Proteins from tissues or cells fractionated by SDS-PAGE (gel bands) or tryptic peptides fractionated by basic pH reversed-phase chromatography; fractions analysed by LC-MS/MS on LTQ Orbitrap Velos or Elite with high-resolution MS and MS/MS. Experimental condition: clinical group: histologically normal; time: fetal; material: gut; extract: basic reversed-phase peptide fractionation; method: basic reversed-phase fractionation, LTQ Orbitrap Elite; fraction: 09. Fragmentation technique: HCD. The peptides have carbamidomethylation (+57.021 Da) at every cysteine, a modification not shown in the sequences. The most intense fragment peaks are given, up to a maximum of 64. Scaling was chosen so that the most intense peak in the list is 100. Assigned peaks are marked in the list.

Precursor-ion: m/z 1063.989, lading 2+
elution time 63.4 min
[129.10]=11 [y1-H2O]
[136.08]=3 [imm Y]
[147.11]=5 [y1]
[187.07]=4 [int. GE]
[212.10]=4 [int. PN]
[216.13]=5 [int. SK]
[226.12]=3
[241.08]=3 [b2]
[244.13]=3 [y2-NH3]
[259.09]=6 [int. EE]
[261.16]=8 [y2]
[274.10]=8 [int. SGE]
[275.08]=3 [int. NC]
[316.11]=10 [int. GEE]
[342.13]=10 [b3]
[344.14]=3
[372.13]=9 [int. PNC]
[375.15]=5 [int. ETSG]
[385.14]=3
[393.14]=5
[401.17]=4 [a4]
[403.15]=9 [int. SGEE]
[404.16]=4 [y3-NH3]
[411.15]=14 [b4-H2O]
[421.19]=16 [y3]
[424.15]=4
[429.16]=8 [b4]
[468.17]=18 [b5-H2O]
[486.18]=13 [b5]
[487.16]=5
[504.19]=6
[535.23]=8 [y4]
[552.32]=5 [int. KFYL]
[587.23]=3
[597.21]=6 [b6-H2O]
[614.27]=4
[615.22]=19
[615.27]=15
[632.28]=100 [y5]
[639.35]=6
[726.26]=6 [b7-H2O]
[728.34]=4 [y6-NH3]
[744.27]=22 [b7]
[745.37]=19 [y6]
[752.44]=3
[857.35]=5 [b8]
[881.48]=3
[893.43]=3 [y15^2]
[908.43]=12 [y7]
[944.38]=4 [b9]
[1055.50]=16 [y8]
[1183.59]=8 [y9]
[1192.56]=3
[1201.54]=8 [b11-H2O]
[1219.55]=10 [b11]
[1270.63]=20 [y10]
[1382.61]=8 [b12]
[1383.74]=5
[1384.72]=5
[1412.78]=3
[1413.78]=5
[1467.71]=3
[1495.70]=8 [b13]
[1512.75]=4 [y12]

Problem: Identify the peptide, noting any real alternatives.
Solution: (-17.03)-QETSGEEISKFYLPNCNK
Conf.: very high, 99%

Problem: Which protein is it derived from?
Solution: Insulin-like growth factor-binding protein 1 (IGFBP1, P08833), residues 191 to 208.

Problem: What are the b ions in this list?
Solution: b2, b3, b4, b5, b7, b8, b9, b11, b12 and b13.

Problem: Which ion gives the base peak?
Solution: At m/z 632.28: y5, corresponding to the last 5 residues (PNCNK), charge 1+.